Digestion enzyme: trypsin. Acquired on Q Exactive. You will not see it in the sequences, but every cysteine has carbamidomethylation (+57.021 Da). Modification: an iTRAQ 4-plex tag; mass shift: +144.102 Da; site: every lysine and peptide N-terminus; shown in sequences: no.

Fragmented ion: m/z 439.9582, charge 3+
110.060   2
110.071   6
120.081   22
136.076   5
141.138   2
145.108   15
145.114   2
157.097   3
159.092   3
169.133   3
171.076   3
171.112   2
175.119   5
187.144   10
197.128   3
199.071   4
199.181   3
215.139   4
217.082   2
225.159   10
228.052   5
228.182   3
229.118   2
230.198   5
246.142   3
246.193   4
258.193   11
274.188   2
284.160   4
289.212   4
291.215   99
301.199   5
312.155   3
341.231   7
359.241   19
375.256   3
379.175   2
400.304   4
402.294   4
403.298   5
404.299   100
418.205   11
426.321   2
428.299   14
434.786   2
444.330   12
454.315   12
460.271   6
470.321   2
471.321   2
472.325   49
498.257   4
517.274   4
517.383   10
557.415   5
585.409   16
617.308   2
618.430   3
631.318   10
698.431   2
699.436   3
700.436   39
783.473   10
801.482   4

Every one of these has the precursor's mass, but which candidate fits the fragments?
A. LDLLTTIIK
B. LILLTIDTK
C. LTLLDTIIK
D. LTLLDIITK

(C)
b and y ion matches: 7 for A, 2 for B, 10 for C and 7 for D.

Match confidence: very strong, 99%
Fragment annotation: 145.11 whole tag, 187.14 int TL-CO, 197.13 int TL-H2O, 199.07 int DT-H2O, 215.14 int TL, 217.08 int DT, 229.12 int LD, 230.20 a1, 258.19 b1, 274.19 y1-NH3, 291.22 y1, 341.23 b2-H2O, 359.24 b2, 404.30 y2, 444.33 a3, 454.32 b3-H2O, 472.33 b3, 517.38 y3, 557.42 a4, 585.41 b4, 618.43 y4, 700.44 b5, 783.47 b6-H2O, 801.48 b6